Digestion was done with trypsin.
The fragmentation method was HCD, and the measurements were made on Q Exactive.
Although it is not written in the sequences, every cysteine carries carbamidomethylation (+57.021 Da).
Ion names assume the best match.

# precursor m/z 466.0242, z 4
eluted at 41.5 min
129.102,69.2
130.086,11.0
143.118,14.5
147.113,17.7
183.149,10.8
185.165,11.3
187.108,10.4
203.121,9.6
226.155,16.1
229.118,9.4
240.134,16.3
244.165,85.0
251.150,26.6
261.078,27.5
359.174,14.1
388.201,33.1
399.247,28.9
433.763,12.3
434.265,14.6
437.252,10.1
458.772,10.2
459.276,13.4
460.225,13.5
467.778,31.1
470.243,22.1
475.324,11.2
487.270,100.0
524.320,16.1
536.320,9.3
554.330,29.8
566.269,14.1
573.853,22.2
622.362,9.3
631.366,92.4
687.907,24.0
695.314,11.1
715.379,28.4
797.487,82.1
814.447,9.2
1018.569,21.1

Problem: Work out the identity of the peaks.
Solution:
ion	m/z
y1	147.113
y2	244.165
y8	797.487
y8++	399.247
y9++	467.778
y10++	524.320
y11++	573.853
y12++	631.366
y13++	687.907
b3	388.201
b4	487.270
b6	715.379
b7	814.447
y1-H2O	129.102
y1-NH3	130.086
y2-H2O	226.155
y9-H2O++	458.772
y12-H2O++	622.362
b2-NH3	240.134
b4-NH3	470.243
a4	459.276
internal ID	229.118
internal LH	251.150
internal QMV	359.174
internal PGKATV	554.330

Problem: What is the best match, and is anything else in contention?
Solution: KQMVIDVLHPGKATVPK [0.99]

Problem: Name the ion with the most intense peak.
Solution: The signal at m/z 487.270 corresponds to b4, namely the first 4 residues (KQMV), charge 1+.